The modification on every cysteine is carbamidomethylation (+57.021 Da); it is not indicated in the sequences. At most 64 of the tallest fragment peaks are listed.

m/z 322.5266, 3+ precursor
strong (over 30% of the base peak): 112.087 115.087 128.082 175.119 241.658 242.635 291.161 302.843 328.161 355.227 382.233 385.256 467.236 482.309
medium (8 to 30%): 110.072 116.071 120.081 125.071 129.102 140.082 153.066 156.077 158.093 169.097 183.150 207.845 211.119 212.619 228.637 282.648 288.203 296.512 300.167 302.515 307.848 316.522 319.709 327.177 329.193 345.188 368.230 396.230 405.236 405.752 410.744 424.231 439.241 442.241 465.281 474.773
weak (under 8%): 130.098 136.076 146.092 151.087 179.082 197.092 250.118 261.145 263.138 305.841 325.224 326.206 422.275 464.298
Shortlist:
1. RRHMPLR: 90%
Mods: none | Calculated mass: 964.5501 Da | Error: +8.1 ppm | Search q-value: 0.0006 | Species: Homo sapiens
Assigned peaks:
y1 175.119
y2 288.203
y3 385.256
y5²⁺ 327.177
y6²⁺ 405.236
b4²⁺ 291.161
b6²⁺ 396.230
y1-NH3 158.093
y3-NH3 368.230
b4-NH3²⁺ 282.648
a3 422.275
p-H2O³⁺ 316.522
imm(H) 110.072
imm(R-NH3) 112.087

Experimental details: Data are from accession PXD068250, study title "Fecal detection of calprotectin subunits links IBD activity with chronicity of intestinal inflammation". Organism of origin: Homo sapiens. Protease used: trypsin. Data were collected with HCD fragmentation on Orbitrap Eclipse.